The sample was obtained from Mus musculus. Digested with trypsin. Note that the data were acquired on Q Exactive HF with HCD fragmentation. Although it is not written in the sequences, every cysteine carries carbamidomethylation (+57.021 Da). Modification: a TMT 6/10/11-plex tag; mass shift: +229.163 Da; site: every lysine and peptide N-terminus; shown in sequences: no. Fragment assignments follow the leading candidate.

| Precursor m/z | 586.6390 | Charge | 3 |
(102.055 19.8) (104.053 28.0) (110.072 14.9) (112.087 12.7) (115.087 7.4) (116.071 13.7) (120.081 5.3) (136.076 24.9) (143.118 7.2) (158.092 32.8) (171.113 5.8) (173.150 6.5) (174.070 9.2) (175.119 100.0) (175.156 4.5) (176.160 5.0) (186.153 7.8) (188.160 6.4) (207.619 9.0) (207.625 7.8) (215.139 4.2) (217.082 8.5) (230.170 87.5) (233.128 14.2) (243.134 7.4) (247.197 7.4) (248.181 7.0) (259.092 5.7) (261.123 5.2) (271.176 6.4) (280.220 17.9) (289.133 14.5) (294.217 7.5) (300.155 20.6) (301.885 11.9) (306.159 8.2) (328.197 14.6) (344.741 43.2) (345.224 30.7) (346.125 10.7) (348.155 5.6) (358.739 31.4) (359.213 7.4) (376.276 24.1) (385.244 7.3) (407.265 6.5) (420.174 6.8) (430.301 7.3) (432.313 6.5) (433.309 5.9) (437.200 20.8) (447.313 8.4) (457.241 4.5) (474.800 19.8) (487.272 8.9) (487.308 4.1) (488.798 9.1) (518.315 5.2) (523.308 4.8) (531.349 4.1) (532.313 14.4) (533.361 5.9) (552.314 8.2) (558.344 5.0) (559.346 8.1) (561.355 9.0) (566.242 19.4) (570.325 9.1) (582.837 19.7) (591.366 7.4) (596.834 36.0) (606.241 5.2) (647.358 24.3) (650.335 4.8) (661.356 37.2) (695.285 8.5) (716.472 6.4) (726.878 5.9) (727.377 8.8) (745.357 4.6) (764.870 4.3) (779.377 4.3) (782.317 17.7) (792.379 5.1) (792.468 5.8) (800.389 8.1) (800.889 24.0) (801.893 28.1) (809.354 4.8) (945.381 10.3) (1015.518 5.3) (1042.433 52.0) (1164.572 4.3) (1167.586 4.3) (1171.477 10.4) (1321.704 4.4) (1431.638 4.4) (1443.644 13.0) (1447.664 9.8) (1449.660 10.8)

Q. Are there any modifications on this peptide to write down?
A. No.

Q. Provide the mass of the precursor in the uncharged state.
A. With 1.00728 as the proton mass, (m/z − 1.00728) × 3 = 1756.895 Da.

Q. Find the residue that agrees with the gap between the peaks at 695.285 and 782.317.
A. The observed gap, 87.032, agrees with the residue mass of serine (S), 87.032.

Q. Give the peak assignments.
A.
| m/z | ion |
|---|---|
| 175.119 | y1 |
| 306.159 | y2 |
| 437.200 | y3 |
| 566.242 | y4 |
| 695.285 | y5 |
| 782.317 | y6 |
| 945.381 | y7 |
| 1042.433 | y8 |
| 1171.477 | y9 |
| 294.217 | b1²⁺ |
| 716.472 | b2 |
| 358.739 | b2²⁺ |
| 407.265 | b3²⁺ |
| 488.798 | b4²⁺ |
| 532.313 | b5²⁺ |
| 596.834 | b6²⁺ |
| 1321.704 | b7 |
| 661.356 | b7²⁺ |
| 726.878 | b8²⁺ |
| 158.092 | y1-NH3 |
| 289.133 | y2-NH3 |
| 420.174 | y3-NH3 |
| 523.308 | b5-H2O²⁺ |
| 346.125 | internal-SEE |
| 348.155 | internal-PYS |
| 606.241 | internal-PYSEE |
| 102.055 | E immonium |
| 104.053 | M immonium |
| 112.087 | R-NH3 immonium |
| 136.076 | Y immonium |
| 230.170 | intact tag |
| 727.377 | b8²⁺ M+1 |

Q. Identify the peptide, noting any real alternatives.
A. KEPYSEEMMR (confidence 0.99)

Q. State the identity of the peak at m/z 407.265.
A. It is b3²⁺ at m/z 407.265: the first 3 residues (KEP), charge 2+.

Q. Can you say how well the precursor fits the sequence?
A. By calculation the m/z is 586.6371, which means an error of +3.3 ppm.